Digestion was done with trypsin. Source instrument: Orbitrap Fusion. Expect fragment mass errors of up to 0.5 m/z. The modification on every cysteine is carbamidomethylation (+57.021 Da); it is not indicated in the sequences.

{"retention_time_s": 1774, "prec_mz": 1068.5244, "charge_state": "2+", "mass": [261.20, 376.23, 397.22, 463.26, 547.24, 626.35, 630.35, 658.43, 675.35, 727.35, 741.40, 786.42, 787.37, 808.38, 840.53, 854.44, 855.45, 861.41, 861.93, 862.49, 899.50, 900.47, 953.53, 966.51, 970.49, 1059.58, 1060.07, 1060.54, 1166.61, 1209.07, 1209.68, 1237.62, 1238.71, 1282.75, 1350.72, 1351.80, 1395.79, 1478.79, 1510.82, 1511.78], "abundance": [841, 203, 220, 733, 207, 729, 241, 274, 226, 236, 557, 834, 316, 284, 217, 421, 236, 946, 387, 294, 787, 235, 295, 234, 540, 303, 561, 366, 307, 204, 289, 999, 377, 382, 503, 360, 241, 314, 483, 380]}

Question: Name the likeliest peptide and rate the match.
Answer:
  GFTQSHQIAVNVLDYSDGGK - 99%

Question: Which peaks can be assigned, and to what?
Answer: 261.20 = y3, 376.23 = y4, 463.26 = y5, 626.35 = y6, 630.35 = a6, 658.43 = b6, 741.40 = y7, 786.42 = b7, 787.37 = b7 isotope, 808.38 = y15^2+, 854.44 = y8, 855.45 = y8 isotope, 899.50 = b8, 900.47 = b8 isotope, 953.53 = y9 or b9-NH3, 966.51 = y18^2+, 970.49 = b9, 1059.58 = precursor-H2O^2+, 1166.61 = y11, 1237.62 = y12, 1238.71 = y12 isotope, 1282.75 = b12, 1350.72 = y13, 1351.80 = y13 isotope, 1395.79 = b13, 1478.79 = y14, 1510.82 = b14, 1511.78 = b14 isotope

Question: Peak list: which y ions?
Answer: y3, y4, y5, y6, y7, y8, y11, y12, y13, y14, y15 and y18.

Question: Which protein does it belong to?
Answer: Serine hydroxymethyltransferase (glyA, A9A3Y9), residues 320 to 339.